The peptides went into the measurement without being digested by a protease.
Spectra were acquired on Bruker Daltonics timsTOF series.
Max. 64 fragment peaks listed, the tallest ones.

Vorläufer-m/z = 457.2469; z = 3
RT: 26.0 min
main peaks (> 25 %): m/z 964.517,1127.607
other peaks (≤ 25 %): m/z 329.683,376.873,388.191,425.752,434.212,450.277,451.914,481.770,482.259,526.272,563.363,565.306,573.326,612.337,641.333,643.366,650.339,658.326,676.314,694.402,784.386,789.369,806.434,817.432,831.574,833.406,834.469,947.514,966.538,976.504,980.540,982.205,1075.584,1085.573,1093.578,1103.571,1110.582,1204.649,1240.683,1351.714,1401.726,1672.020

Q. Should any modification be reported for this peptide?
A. No reportable modification.

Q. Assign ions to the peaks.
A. y3 = 450.277 | y4 = 563.363 | y5 = 694.402 | y6++ = 425.752 | y8 = 1127.607 | y9 = 1240.683 | b9 = 1204.649 | y7-NH3 = 947.514 | y8-NH3 = 1110.582 | y9-NH3++ = 612.337 | b5-H2O = 658.326 | b6-H2O = 789.369 | YNR internal = 434.212

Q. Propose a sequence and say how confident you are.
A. ELYNRMLKRF
Confidence: 99%